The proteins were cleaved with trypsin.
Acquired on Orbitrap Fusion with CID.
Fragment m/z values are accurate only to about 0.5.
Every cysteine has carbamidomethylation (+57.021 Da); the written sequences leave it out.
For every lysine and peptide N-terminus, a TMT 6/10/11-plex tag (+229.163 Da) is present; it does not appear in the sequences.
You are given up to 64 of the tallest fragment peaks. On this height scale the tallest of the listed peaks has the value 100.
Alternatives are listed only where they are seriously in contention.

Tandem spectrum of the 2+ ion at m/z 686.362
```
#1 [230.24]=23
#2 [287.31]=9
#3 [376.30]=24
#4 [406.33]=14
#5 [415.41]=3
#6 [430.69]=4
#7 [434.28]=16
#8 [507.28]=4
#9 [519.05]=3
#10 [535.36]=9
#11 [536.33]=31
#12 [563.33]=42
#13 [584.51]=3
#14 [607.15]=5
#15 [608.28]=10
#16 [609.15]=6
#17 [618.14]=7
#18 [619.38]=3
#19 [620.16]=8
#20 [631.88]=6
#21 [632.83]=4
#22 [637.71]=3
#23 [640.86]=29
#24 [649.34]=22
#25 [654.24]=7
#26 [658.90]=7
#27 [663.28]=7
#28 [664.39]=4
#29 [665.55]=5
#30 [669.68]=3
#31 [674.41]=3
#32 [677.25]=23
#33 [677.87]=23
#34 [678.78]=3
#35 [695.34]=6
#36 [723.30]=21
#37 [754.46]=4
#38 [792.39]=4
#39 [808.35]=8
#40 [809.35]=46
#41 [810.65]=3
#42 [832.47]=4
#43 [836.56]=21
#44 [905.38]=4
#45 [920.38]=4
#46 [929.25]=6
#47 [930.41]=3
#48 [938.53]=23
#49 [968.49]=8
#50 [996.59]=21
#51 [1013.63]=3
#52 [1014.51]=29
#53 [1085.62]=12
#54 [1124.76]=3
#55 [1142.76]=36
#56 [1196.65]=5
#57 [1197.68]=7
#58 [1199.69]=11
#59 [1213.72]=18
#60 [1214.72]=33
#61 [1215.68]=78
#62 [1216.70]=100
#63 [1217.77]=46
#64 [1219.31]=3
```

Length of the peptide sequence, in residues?
A total of 7 residues.

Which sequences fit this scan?
* GFECLCK (prob. 99%)

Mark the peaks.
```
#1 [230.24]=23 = ?
#2 [287.31]=9 = b1
#3 [376.30]=24 = y1
#4 [406.33]=14 = a2
#5 [415.41]=3 = ?
#6 [430.69]=4 = ?
#7 [434.28]=16 = b2
#8 [507.28]=4 = ?
#9 [519.05]=3 = ?
#10 [535.36]=9 = a3
#11 [536.33]=31 = y2
#12 [563.33]=42 = b3
#13 [584.51]=3 = ?
#14 [607.15]=5 = ?
#15 [608.28]=10 = ?
#16 [609.15]=6 = ?
#17 [618.14]=7 = ?
#18 [619.38]=3 = ?
#19 [620.16]=8 = ?
#20 [631.88]=6 = ?
#21 [632.83]=4 = ?
#22 [637.71]=3 = ?
#23 [640.86]=29 = ?
#24 [649.34]=22 = y3
#25 [654.24]=7 = ?
#26 [658.90]=7 = ?
#27 [663.28]=7 = ?
#28 [664.39]=4 = ?
#29 [665.55]=5 = ?
#30 [669.68]=3 = ?
#31 [674.41]=3 = ?
#32 [677.25]=23 = prec-H2O^2+
#33 [677.87]=23 = ?
#34 [678.78]=3 = ?
#35 [695.34]=6 = a4
#36 [723.30]=21 = b4
#37 [754.46]=4 = ?
#38 [792.39]=4 = y4-NH3
#39 [808.35]=8 = a5
#40 [809.35]=46 = y4
#41 [810.65]=3 = ?
#42 [832.47]=4 = ?
#43 [836.56]=21 = b5
#44 [905.38]=4 = ?
#45 [920.38]=4 = y5-H2O
#46 [929.25]=6 = ?
#47 [930.41]=3 = ?
#48 [938.53]=23 = y5
#49 [968.49]=8 = a6
#50 [996.59]=21 = b6
#51 [1013.63]=3 = ?
#52 [1014.51]=29 = ?
#53 [1085.62]=12 = y6
#54 [1124.76]=3 = ?
#55 [1142.76]=36 = ?
#56 [1196.65]=5 = ?
#57 [1197.68]=7 = ?
#58 [1199.69]=11 = ?
#59 [1213.72]=18 = ?
#60 [1214.72]=33 = ?
#61 [1215.68]=78 = ?
#62 [1216.70]=100 = ?
#63 [1217.77]=46 = ?
#64 [1219.31]=3 = ?
```